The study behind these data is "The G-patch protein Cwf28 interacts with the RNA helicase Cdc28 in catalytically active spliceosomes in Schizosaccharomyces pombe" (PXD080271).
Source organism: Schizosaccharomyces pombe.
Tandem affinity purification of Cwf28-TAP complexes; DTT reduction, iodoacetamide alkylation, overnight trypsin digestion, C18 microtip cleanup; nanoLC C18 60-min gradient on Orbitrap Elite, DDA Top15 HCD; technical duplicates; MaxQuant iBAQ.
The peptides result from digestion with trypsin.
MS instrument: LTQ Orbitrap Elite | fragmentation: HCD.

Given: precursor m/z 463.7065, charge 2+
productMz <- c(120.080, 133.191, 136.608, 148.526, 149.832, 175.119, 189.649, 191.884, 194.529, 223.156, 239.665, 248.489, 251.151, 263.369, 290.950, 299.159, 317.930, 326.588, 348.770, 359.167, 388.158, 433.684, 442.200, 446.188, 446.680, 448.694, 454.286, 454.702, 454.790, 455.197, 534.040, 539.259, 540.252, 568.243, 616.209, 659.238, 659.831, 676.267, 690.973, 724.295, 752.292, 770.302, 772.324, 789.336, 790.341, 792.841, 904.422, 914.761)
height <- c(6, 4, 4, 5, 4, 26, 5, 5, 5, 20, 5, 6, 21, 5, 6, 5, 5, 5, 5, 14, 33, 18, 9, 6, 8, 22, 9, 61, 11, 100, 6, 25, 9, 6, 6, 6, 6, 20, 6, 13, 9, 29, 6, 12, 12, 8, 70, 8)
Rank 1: HLDYNSR, carrying a sodium ion in place of a proton (+21.982 Da) at an undetermined site (confidence 90%)
Measured neutral mass: 925.398 Da
Peaks accounted for: y1+ 175.12, a2+ 223.16, b2+ 251.15, y3-NH3+ 359.17, b3+ 388.16, prec-H2O++ 454.70, prec-NH3++ 455.20, y4+ 539.26, y5-NH3+ 659.24, y5+ 676.27, b6+ 752.29, y6-NH3+ 772.32, y6+ 789.34, y6+ M+1 790.34